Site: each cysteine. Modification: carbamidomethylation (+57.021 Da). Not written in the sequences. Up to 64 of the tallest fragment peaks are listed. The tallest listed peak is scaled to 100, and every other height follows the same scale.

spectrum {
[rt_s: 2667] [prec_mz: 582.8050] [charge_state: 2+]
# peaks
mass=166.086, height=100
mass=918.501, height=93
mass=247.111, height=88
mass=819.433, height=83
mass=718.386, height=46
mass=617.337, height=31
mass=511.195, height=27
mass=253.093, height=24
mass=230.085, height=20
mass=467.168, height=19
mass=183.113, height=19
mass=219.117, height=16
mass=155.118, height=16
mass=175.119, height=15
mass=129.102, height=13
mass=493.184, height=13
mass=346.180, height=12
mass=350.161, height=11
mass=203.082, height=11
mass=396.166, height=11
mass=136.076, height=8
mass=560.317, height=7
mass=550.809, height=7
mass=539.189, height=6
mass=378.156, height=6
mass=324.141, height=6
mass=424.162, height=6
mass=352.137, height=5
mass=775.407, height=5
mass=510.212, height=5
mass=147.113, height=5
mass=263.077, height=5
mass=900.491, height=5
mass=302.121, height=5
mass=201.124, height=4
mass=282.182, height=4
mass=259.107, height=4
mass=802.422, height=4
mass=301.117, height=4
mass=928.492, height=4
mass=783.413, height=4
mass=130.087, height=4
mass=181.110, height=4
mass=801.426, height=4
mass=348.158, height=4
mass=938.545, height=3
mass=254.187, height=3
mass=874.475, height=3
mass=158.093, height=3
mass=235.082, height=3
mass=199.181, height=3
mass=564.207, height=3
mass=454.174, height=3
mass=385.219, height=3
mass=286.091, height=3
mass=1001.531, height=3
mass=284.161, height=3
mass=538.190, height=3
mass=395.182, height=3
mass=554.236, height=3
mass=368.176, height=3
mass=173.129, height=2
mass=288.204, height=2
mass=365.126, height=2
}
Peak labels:
y1-NH3 158.093
internal VT-CO 173.129
y1 175.119
b2-CH4SO 183.113
internal VT 201.124
a2 219.117
b2 247.111
b3-CH4SO 282.182
y2 288.204
b3 346.180
internal M[Oxidation]VT 348.158
y3-NH3 385.219
precursor-CH4SO++ 550.809
y5 560.317
y6 617.337
y7 718.386
y8-H2O 801.426
y8 819.433
y9-H2O 900.491
y9 918.501
Sequences that fit:
1) VM[Oxidation]VTTGGTNLR, probability 0.99
PTMs: oxidation on M2
Theoretical neutral mass: 1163.5969 Da
Error: -1.2 ppm
Explained intensity: 53%
From protein: RNA helicase (A0A8R2LZM7)
Organism: Bombyx mori
Precursor neutral mass: 1163.595 Da
Residues the ladder does not order: V1-M2, G7-N9

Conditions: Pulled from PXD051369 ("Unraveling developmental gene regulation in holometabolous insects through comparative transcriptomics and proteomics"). Sample from Bombyx mori. Enzymatic digestion was performed using trypsin. Note that the data were acquired on Orbitrap Exploris 480 with HCD fragmentation.